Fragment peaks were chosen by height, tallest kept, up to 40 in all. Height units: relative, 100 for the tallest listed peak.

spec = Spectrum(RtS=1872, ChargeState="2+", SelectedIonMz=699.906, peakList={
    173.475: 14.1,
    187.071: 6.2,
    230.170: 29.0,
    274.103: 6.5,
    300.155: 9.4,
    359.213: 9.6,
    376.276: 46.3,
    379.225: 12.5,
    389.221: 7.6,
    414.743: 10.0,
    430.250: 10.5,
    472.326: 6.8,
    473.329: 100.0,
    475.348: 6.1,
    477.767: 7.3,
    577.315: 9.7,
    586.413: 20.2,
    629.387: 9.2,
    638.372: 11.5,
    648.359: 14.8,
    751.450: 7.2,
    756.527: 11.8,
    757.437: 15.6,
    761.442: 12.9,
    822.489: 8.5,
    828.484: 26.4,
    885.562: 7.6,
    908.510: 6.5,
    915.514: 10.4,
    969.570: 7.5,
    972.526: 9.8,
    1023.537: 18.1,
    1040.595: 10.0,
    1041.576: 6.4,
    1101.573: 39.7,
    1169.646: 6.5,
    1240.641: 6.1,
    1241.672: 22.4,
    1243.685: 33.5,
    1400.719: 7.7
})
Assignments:
  230.17 whole tag
  359.21 b_1
  376.28 y_1
  430.25 b_2
  577.32 b_3
  638.37 y_3
  648.36 b_4
  751.45 y_4
  761.44 b_5
  822.49 y_5
  908.51 b_6
  969.57 y_6
  1023.54 b_7
  1040.60 y_7
Best candidate: (tmt)-EAFALFDK(tmt)
Estimated probability: 0.99
Elemental formula: C61[13C]8H105N11[15N]2O17 | Calculated mass: 1397.7960 Da | Explained intensity: 33% | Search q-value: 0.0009 | Precursor neutral mass: 1397.797 Da | Order taken from the database: none
Further peaks fit a co-eluting peptide: (tmt)-LATNQASGELEGLLPK(tmt) (3+, m/z 700.41): y_2 473.33, y_3 586.41, b_5 757.44, y_6 885.56, b_7 915.51, b_8 972.53, b_9 1101.57, b_12 1400.72

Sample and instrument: The sample was obtained from Chlamydomonas reinhardtii. Experimental condition: material: extracellular vesicles from culture medium. Proteolytic enzyme: trypsin. MS instrument: Orbitrap Fusion | fragmentation: HCD.